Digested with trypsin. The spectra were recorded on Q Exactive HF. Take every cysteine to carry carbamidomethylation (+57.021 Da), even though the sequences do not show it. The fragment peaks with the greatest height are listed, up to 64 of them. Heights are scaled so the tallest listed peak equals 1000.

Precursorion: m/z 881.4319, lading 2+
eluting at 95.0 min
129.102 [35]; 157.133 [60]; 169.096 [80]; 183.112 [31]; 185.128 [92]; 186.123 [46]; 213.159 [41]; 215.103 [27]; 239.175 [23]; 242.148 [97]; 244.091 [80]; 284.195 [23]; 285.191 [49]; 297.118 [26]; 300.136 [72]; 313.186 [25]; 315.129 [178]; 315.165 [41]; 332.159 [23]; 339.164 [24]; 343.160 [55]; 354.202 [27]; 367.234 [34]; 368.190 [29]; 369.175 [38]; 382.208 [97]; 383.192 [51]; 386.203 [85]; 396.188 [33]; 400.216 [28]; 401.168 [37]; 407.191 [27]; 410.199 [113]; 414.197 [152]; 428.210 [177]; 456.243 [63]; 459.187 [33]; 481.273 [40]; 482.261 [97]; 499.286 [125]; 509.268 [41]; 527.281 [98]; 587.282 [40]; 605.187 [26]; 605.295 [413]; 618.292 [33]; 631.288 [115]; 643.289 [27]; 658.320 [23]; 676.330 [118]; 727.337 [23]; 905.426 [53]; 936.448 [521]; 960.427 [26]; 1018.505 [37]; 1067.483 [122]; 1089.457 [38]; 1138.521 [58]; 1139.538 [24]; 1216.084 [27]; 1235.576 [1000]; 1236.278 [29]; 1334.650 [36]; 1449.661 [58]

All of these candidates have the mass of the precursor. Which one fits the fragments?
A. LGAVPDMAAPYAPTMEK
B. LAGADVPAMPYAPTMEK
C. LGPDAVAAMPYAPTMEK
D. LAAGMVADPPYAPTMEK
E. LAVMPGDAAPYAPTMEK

Candidate B: LAGADVPAMPYAPTMEK.

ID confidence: confident
Peak labels: y11 (1235.576) | y8 (936.448) | y5 (605.295) | internal-AGAD (315.129) | b5 (428.210) | a6 (499.286) | y9 (1067.483) | y6 (676.330) | internal-PAMPYA (631.288) | b5-H2O (410.199) | b6 (527.281) | b3 (242.148) | b2 (185.128) | internal-PA (169.096) | internal-GAD (244.091) | internal-PAM (300.136) | a2 (157.133) | y13 (1449.661) | y10 (1138.521) | internal-GADV (343.160) | internal-ADVP (383.192) | a4 (285.191) | b6-H2O (509.268) | y5-H2O (587.282) | y12 (1334.650) | y1-H2O (129.102) | y11++ (618.292) | internal-PTME (459.187) | a5 (400.216) | internal-DV (215.103) | y3 (407.191) | b4 (313.186) | b12-H2O (1139.538) | internal-PYA (332.159) | y6-H2O (658.320)